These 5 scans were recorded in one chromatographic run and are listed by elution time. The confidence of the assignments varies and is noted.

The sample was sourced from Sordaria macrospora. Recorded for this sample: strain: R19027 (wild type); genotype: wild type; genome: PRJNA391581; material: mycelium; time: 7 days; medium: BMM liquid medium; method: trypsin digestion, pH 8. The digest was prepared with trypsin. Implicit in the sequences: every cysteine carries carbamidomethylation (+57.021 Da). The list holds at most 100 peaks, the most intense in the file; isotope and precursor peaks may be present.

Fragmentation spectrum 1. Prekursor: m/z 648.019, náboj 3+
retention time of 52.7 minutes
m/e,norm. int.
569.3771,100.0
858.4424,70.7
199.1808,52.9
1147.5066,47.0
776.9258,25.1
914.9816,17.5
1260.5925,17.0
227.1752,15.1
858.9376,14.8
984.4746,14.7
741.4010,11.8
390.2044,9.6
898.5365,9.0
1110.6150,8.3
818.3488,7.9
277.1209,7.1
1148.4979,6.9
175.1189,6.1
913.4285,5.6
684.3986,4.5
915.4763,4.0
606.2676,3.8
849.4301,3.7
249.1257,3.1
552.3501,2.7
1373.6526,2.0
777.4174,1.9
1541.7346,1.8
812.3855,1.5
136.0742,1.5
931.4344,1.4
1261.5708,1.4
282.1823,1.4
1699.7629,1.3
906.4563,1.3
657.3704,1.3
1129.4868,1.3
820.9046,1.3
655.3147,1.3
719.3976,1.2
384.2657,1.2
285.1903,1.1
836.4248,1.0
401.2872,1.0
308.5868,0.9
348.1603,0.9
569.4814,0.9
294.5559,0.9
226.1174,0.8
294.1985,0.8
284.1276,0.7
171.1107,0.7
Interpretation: IIM(+31.99)ATNRPDTLDPALLR - high, 90%
Modifications: dioxidation on M3
Source protein: AAA+ ATPase domain-containing protein (SMACR_00315, A0A8S9A1C7)
Residues whose order the peaks leave open: T5-R7, P8-D9, T10-L11, P13-A14
Peaks accounted for: 569.3771 y5+, 858.4424 y15++, 199.1808 a2+, 776.9258 y14++, 914.9816 y16++, 227.1752 b2+, 858.9376 y15++ isotope, 741.4010 y13++, 390.2044 b3+, 898.5365 y8+, 1110.6150 y10+, 277.1209 int IM(+31.99), 175.1189 y1+, 684.3986 y6+, 915.4763 y16++ isotope, 849.4301 y15-H2O++, 249.1257 int IM(+31.99)-CO, 552.3501 y5-NH3+, 1373.6526 b12+, 282.1823 int PAL, 906.4563 y16-NH3++, 384.2657 y3-NH3+, 285.1903 y5++, 401.2872 y3+, 348.1603 int IM(+31.99)A

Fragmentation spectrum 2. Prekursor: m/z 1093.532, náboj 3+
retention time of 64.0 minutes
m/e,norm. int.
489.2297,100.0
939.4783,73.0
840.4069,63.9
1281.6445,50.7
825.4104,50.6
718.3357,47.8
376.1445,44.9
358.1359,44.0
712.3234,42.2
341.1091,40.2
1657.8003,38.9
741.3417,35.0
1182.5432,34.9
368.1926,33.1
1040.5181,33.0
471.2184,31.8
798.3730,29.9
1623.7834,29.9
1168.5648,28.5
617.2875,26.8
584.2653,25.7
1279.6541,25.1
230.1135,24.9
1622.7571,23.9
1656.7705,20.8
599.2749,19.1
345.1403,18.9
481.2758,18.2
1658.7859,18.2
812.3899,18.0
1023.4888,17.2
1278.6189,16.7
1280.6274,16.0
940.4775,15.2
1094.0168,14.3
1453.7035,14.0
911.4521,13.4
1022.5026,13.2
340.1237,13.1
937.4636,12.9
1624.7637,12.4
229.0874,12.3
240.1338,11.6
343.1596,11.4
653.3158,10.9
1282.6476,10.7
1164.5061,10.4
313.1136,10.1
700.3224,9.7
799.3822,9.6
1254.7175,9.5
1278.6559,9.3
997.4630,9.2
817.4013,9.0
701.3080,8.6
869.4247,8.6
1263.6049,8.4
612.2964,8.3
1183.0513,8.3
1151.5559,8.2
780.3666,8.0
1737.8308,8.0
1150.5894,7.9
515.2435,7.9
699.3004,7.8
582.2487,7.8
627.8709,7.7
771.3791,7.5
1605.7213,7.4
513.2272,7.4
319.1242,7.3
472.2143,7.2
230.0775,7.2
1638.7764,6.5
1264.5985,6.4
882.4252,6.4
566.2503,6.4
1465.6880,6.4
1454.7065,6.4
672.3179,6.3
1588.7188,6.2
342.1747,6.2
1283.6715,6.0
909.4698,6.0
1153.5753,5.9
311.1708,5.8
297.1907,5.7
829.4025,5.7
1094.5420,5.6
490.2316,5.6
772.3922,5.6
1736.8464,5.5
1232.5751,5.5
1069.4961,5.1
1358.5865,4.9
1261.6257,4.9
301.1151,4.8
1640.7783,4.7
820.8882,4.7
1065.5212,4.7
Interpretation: SAGEPAAQIGDGQVQNVPAKEGEEVVTQIGDGQ - very high, 99%
Modifications: none
Source protein: DUF7907 domain-containing protein (SMACR_01984, A0A8S8ZJS3)
Peptide ends: one end was not made by the enzyme
Residues whose order the peaks leave open: S1-E4, P5-A6, G12-Q13, V14-V17, A19-V25, D31-Q33
Peaks accounted for: 489.2297 y5+, 825.4104 b9+, 718.3357 y7+, 376.1445 y4+, 358.1359 y4-H2O+, 712.3234 b8+, 1182.5432 b13+, 368.1926 int PAAQ, 1040.5181 y20-NH3++, 471.2184 y5-H2O+, 617.2875 y6+, 584.2653 b7+, 230.1135 int TQ, 1622.7571 b17+, 599.2749 y6-H2O+, 345.1403 b4+, 481.2758 int PAAQI, 240.1338 int PAA, 343.1596 int IGDG, 1164.5061 b13-H2O+, 700.3224 y7-H2O+, 997.4630 b11+, 817.4013 y8+, 701.3080 y7-NH3+, 869.4247 y17-H2O++, 1263.6049 b14-H2O+, 612.2964 int PAKEGE, 780.3666 y15++, 1737.8308 y17-H2O+, 771.3791 y15-H2O++, 1605.7213 b17-NH3+, 513.2272 b6+, 319.1242 y3+, 230.0775 int GDG, 1638.7764 y16-H2O+, 1264.5985 b14-H2O+ isotope, 882.4252 b10+, 566.2503 b7-H2O+, 342.1747 int VQN, 311.1708 int NVP, 297.1907 int PAK, 490.2316 y5+ isotope, 301.1151 y3-H2O+

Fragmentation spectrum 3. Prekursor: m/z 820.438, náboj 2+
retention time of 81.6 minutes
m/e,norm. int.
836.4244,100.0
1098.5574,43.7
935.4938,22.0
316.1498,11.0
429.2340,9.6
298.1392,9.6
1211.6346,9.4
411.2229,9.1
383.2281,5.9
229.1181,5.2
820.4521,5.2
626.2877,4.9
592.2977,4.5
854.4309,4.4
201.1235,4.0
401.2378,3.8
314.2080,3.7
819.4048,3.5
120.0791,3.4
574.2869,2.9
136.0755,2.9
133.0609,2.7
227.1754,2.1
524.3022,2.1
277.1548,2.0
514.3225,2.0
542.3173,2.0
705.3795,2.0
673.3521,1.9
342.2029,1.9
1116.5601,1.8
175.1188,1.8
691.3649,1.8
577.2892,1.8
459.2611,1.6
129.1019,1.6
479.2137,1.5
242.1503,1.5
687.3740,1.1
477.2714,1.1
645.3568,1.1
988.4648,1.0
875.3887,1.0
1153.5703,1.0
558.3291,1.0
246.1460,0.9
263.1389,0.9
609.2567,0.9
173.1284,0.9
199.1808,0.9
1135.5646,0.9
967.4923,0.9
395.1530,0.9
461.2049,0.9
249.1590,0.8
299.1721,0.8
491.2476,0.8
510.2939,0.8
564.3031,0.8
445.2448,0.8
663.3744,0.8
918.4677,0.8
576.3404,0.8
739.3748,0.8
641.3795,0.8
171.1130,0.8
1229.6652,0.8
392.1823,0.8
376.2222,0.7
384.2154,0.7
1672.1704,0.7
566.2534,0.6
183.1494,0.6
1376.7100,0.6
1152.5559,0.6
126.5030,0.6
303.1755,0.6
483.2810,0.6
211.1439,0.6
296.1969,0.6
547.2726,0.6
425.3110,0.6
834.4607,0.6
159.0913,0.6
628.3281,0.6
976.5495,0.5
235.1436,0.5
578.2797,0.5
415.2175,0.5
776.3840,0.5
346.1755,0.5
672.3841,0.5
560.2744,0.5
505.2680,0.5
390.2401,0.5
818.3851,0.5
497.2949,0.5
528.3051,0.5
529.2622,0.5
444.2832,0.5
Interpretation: LDSLIYVPLPD(-18.01)EAGR - moderate, 75%; alternatively LDSLIYVPLPDE(-18.01)AGR - very low, 10%
These differ only in where the modification sits.
Source protein: CDC48 protein (SMACR_00109, A0A8S8ZNS3)
Peaks accounted for, assuming the first: 836.4244 y8+, 1098.5574 y10+, 935.4938 y9+, 316.1498 b3+, 429.2340 b4+, 298.1392 b3-H2O+, 1211.6346 y11+, 411.2229 b4-H2O+, 229.1181 b2+, 626.2877 y6+, 201.1235 a2+, 401.2378 a4+, 314.2080 int SLI, 136.0755 Imm-Y, 227.1754 int LI, 524.3022 b5-H2O+, 277.1548 int IY, 514.3225 a5+, 542.3173 b5+, 705.3795 b6+, 175.1188 y1+, 687.3740 b6-H2O+, 477.2714 int SLIY, 263.1389 int YV, 609.2567 y6-NH3+, 199.1808 int LI-CO, 395.1530 int PD(-18.01)EA, 249.1590 int IY-CO, 918.4677 y9-NH3+, 739.3748 y7+, 376.2222 int IYV, 183.1494 int PL-CO, 303.1755 y3+, 211.1439 int PL, 296.1969 int SLI-H2O, 235.1436 int YV-CO, 390.2401 int LIY

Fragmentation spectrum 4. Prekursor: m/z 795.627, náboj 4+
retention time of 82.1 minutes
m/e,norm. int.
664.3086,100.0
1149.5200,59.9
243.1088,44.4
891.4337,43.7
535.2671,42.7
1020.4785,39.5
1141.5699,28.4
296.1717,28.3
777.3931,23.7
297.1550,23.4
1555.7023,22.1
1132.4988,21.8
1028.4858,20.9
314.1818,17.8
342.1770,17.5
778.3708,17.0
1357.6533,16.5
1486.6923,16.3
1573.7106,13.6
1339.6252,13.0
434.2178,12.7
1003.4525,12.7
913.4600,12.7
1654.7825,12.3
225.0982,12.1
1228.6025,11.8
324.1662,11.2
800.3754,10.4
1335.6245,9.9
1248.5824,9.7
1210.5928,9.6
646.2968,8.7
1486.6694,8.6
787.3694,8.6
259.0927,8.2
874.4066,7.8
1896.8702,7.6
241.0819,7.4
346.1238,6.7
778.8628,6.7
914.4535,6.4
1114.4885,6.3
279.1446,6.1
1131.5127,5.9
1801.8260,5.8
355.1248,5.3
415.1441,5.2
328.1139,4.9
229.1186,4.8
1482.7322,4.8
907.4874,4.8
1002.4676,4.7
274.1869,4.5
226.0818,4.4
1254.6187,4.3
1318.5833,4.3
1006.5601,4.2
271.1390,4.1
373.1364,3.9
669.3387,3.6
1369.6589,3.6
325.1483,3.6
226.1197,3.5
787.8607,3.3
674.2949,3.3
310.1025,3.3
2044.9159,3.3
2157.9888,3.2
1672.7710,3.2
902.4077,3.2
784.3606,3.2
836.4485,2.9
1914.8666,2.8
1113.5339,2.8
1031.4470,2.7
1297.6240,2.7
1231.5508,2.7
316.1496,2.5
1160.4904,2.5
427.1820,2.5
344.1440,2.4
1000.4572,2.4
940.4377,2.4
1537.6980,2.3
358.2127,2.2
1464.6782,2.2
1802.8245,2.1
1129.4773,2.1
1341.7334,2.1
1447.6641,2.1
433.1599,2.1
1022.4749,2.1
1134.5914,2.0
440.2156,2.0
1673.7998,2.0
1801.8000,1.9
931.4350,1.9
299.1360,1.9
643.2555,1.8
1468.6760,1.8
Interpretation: ANGVPLFSSHM(+15.99)IDLSEESVEENIETCVR selected as M+1 - high, 85%
Modifications: oxidation on M11
Source protein: Fructose-bisphosphate aldolase (SMACR_08213, A0A8S8ZDL3)
Residues whose order the peaks leave open: A1-G3, P5-E17, V27-R28
Peaks accounted for: 664.3086 y5+, 1149.5200 y9+, 243.1088 b3+, 891.4337 y7+, 535.2671 y4+, 1020.4785 y8+, 777.3931 y6+, 1132.4988 y9-NH3+, 314.1818 a4+, 342.1770 b4+, 434.2178 y3+, 1003.4525 y8-NH3+, 225.0982 b3-H2O+, 324.1662 b4-H2O+, 1335.6245 y11+, 1248.5824 y10+, 646.2968 y5-H2O+, 259.0927 int EE, 874.4066 y7-NH3+, 241.0819 int EE-H2O, 346.1238 int SEE, 1131.5127 y9-H2O+, 355.1248 int EEN-H2O, 328.1139 int SEE-H2O, 229.1186 int ID, 1002.4676 y8-H2O+, 274.1869 y2+, 226.0818 b3-NH3+, 1318.5833 y11-NH3+, 271.1390 int NGV, 373.1364 int EEN, 669.3387 int PLFSSH, 325.1483 b4-NH3+, 1231.5508 y10-NH3+, 316.1496 int DLS, 358.2127 int PLF, 433.1599 int SEES, 1468.6760 y25++

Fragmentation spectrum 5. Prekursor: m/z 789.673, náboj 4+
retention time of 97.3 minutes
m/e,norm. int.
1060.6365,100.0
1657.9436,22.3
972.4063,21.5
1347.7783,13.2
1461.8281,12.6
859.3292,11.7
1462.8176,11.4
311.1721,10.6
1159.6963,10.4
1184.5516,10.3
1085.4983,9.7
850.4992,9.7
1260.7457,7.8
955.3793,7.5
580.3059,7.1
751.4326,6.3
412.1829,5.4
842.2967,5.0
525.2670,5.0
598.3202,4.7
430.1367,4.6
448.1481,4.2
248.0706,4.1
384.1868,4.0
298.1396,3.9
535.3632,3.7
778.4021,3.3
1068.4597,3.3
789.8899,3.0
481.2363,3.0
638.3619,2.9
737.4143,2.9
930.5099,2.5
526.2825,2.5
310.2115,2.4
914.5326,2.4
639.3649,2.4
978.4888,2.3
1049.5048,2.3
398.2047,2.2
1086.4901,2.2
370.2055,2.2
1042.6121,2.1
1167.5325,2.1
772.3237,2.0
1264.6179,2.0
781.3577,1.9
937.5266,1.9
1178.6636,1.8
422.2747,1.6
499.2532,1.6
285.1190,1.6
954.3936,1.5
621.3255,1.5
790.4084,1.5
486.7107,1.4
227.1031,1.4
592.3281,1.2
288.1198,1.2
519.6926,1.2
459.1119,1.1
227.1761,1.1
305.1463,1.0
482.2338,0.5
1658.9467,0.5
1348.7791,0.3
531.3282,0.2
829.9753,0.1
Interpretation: AESCPEANILVISNPVNSTVPIVSEIFKK - very high, 99%
Modifications: only the fixed ones
Source protein: Malate dehydrogenase (SMACR_08400, A0A8S8ZBS2)
Peptide ends: one end was not made by the enzyme
Residues whose order the peaks leave open: A1-S3, P5-N8, I12-N14, P15-V16, P21-I22, S24-E25, F27-K29
Peaks accounted for: 1060.6365 y9+, 1657.9436 y15+, 972.4063 b9+, 1347.7783 y12+, 1461.8281 y13+, 859.3292 b8+, 311.1721 int NPV, 1159.6963 y10+, 1184.5516 b11+, 1085.4983 b10+, 850.4992 y7+, 1260.7457 y11+, 955.3793 b9-NH3+, 751.4326 y6+, 412.1829 int PEAN, 842.2967 b8-NH3+, 525.2670 int PEANI, 598.3202 int PVNSTV, 430.1367 b4-H2O+, 448.1481 b4+, 248.0706 int SC, 298.1396 int PEA, 535.3632 y4+, 1068.4597 b10-NH3+, 526.2825 int PIVSE, 310.2115 int VPI, 639.3649 int PIVSEI, 398.2047 int SNPV, 1042.6121 y9-H2O+, 1167.5325 b11-NH3+, 422.2747 y3+, 499.2532 int PVNST, 954.3936 b9-H2O+, 227.1031 int PE, 288.1198 b3+, 227.1761 int IL, 1658.9467 y15+ isotope, 1348.7791 y12+ isotope